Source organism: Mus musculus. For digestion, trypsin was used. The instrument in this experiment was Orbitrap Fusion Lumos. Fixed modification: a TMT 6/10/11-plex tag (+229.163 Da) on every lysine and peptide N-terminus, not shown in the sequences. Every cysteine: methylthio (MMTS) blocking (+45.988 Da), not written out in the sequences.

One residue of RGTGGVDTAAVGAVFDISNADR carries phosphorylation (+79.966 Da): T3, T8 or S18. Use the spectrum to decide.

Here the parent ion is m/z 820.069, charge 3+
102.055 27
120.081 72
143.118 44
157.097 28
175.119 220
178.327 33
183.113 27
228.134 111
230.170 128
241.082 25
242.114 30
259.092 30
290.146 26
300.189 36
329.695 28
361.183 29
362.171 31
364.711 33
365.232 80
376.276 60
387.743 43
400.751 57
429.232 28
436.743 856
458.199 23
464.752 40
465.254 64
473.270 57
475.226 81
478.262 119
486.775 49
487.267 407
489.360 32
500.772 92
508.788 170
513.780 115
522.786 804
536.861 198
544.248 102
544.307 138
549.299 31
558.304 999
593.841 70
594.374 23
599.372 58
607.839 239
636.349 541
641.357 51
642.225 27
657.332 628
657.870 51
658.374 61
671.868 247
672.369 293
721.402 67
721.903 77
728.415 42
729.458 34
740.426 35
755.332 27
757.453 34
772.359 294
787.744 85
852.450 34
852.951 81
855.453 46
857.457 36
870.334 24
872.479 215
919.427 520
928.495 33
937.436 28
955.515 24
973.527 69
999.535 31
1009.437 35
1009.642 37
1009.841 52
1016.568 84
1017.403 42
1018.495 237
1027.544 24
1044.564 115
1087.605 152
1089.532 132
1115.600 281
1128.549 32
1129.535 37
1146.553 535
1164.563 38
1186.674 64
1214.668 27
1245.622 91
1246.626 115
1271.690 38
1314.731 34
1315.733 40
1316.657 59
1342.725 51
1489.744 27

S18 is the site: RGTGGVDTAAVGAVFDIS[+79.9663]NADR. Supporting ion data: b9(2+) at 522.786, b10(2+) at 558.304 and b12(2+) at 636.349. Fit: S18, not T8. b7(2+) at 436.743, b9(2+) at 522.786 and b10(2+) at 558.304 can be explained by S18 but not by T3.

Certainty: firm
Fragment matches:
m/z 120.081: imm F
m/z 157.097: int. GV
m/z 175.119: y1
m/z 228.134: int. AVG
m/z 230.170: whole tag
m/z 290.146: y2
m/z 329.695: b5(2+)
m/z 361.183: y3
m/z 362.171: int. VFD
m/z 436.743: b7(2+)
m/z 458.199: y4-NH3
m/z 475.226: y4
m/z 478.262: b8-H2O(2+)
m/z 487.267: b8(2+)
m/z 513.780: b9-H2O(2+)
m/z 522.786: b9(2+)
m/z 544.248: y5-H3PO4
m/z 549.299: b10-H2O(2+)
m/z 558.304: b10(2+)
m/z 607.839: b11(2+)
m/z 636.349: b12(2+)
m/z 641.357: b5-NH3
m/z 642.225: y5
m/z 657.332: y6-H3PO4
m/z 671.868: b13(2+)
m/z 672.369: b13(2+) iso1
m/z 721.402: b14(2+)
m/z 721.903: b14(2+) iso1
m/z 729.458: a6
m/z 740.426: b6-NH3
m/z 757.453: b6
m/z 772.359: y7-H3PO4
m/z 852.450: b16(2+)
m/z 855.453: b7-NH3
m/z 870.334: y7
m/z 872.479: b7
m/z 919.427: y8-H3PO4
m/z 955.515: b8-H2O
m/z 973.527: b8
m/z 1016.568: a9
m/z 1017.403: y8
m/z 1018.495: y9-H3PO4
m/z 1027.544: b9-NH3
m/z 1044.564: b9
m/z 1087.605: a10
m/z 1089.532: y10-H3PO4
m/z 1115.600: b10
m/z 1146.553: y11-H3PO4
m/z 1186.674: a11
m/z 1214.668: b11
m/z 1245.622: y12-H3PO4
m/z 1246.626: y12-H3PO4 iso1
m/z 1271.690: b12
m/z 1314.731: a13
m/z 1315.733: a13 iso1
m/z 1316.657: y13-H3PO4
m/z 1342.725: b13